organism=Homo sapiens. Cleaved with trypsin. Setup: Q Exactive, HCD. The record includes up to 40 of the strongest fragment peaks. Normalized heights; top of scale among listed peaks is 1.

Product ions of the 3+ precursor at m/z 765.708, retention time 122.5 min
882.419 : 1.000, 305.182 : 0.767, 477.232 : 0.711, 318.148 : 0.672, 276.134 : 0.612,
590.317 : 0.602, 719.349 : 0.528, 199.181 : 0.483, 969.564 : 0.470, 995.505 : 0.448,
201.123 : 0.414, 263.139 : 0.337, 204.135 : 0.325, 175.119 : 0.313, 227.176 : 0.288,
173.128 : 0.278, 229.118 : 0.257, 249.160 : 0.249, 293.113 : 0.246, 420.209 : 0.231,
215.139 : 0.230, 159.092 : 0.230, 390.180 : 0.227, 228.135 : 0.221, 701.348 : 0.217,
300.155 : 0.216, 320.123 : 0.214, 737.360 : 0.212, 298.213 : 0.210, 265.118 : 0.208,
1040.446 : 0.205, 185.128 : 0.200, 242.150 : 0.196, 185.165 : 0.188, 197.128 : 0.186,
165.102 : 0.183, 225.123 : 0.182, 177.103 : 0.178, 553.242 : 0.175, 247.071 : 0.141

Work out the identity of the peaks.
ion	m/z
y2 +GK	204.135
y3 +T	305.182
y4 +D	420.209
y5 +G	477.232
y6 +L	590.317
y7 +E	719.349
y8 +Y	882.419
y9 +L	995.505
b2 +FQ	276.134
b3 +N	390.180
b4 +Y	553.242
b6 +LA	737.360
b9 +MDG	1040.446
y7-H2O	701.348
int LA	185.128
int LL-CO	199.181
int LL	227.176
int YE-CO	265.118
int YE	293.113
int ELG	300.155
int DGF	320.123

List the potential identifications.
FQNYLAMDGFLLYELGDTGK (0.99)

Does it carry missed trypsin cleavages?
Missed cleavages: none.